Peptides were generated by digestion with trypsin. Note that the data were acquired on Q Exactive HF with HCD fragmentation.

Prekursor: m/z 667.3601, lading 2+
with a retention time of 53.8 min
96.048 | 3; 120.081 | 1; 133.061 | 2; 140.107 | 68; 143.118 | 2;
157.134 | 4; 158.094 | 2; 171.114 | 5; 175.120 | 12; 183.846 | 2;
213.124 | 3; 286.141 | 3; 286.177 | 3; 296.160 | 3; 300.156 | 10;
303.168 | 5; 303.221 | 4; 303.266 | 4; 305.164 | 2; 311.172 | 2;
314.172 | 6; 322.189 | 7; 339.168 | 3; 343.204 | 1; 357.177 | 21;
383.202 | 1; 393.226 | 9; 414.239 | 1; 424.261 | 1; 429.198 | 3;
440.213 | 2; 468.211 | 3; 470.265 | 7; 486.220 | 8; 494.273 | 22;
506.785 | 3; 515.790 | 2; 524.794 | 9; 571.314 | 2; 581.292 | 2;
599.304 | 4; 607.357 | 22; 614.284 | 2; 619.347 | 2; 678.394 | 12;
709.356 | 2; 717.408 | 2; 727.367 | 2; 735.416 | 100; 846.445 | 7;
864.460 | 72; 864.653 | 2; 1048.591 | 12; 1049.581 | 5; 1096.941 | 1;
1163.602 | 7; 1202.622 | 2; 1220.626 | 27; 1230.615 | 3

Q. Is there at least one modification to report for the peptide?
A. Yes, it bears propionylation on K4.

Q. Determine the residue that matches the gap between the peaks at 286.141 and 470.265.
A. Subtraction gives 184.124, which matches the residue mass of lysine (K) with propionylation (184.121).

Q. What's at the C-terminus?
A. Arginine (R)

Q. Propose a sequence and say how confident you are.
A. IGDK[Propionyl]EGALTAFR
Confidence in the match: strong

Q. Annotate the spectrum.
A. imm F 120.081, a2 143.118, y1-NH3 158.094, b2 171.114, y1 175.120, b3 286.141, internal ALT 286.177, internal K[Propionyl]E-H2O 296.160, internal DK[Propionyl] 300.156, y2-NH3 305.164, internal K[Propionyl]E 314.172, y2 322.189, internal GDK[Propionyl] 357.177, y3 393.226, internal DK[Propionyl]E 429.198, b4 470.265, internal GDK[Propionyl]E 486.220, y4 494.273, y9-H2O 2+ 515.790, y9 2+ 524.794, a5 571.314, b5-H2O 581.292, b5 599.304, y5 607.357, y6 678.394, b7-H2O 709.356, y7-H2O 717.408, b7 727.367, y7 735.416, y8-H2O 846.445, y8 864.460, y9 1048.591, y10 1163.602, y11-H2O 1202.622, y11 1220.626

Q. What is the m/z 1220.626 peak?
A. The peak at m/z 1220.626 is the ion y11, which here means the last 11 residues (GDKEGALTAFR), charge 1+.